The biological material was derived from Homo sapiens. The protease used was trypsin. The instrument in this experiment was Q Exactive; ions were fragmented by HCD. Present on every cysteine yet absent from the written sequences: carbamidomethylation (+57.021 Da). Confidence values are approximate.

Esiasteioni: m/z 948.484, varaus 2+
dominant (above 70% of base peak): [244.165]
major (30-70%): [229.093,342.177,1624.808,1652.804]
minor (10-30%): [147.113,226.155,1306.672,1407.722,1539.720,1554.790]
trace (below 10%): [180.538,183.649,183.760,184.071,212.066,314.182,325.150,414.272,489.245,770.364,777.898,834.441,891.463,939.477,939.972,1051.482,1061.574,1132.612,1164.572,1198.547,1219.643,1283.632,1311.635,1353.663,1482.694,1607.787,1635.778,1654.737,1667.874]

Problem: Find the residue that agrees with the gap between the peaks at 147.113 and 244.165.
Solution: The residue mass of proline (P) is 97.053, which matches the gap of 97.052.

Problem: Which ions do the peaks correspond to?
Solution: {"147.113": "y1", "244.165": "y2", "414.272": "y4", "1061.574": "y10", "1132.612": "y11", "1219.643": "y12", "1306.672": "y13", "1407.722": "y14", "1554.790": "y15", "777.898": "y15 2+", "1667.874": "y16", "834.441": "y16 2+", "891.463": "y17 2+", "229.093": "b2", "342.177": "b3", "489.245": "b4", "1353.663": "b13", "1482.694": "b14", "1539.720": "b15", "770.364": "b15 2+", "1652.804": "b16", "226.155": "y2-H2O", "212.066": "b2-NH3", "325.150": "b3-NH3", "1635.778": "b16-NH3", "314.182": "a3", "1624.808": "a16", "939.477": "p-H2O 2+", "939.972": "p-NH3 2+"}

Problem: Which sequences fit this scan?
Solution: NNLFTSSAGYRAAEGIPK
Posterior probability: 0.99
Other contenders: -

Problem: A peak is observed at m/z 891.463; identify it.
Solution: At m/z 891.463: y17 2+, corresponding to the last 17 residues (NLFTSSAGYRAAEGIPK), charge 2+.

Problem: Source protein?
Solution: Collagen alpha-3(VI) chain (COL6A3, P12111), residues 534 to 551.